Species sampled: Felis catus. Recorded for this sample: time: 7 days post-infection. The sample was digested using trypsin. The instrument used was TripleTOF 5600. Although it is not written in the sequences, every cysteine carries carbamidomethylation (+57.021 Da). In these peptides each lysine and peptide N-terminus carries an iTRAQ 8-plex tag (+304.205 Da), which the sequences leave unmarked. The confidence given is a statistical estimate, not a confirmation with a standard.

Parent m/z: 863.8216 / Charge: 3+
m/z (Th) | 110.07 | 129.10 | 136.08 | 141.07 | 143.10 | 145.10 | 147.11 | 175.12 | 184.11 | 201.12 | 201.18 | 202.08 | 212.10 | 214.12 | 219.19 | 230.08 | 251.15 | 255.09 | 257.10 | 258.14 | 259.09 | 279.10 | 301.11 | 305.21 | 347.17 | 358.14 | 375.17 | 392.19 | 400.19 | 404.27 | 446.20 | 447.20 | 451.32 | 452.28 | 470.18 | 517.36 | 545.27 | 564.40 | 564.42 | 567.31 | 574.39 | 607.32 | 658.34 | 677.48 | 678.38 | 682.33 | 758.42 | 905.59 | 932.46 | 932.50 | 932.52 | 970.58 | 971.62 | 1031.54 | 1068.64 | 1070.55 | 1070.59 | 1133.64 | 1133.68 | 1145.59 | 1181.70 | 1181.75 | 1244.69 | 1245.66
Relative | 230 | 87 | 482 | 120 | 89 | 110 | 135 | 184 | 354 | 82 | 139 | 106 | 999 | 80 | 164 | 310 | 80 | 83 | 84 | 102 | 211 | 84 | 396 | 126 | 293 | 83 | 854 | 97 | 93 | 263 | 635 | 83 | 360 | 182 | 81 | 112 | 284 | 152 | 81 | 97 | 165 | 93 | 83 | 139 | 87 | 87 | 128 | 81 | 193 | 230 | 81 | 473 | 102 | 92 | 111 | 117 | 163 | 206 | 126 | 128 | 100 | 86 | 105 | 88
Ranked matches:
- VLGPLADYLVVNVSSPNTTGLR: probable
Modifications: only the fixed ones
Elemental formula: C109[13C]7H193N30[15N]O35
Error: -2.0 ppm
Share of listed intensity explained: 20%
Order not shown by the fragments: P4-D7, L9-V11, P16-L21
Identified fragments: 136.08 is imm(Y), 175.12 is y1, 404.27 is b1, 517.36 is b2, 574.39 is b3, 758.42 is y7, 932.46 is y9, 970.58 is b7, 1031.54 is y10, 1133.64 is b8, 1145.59 is y11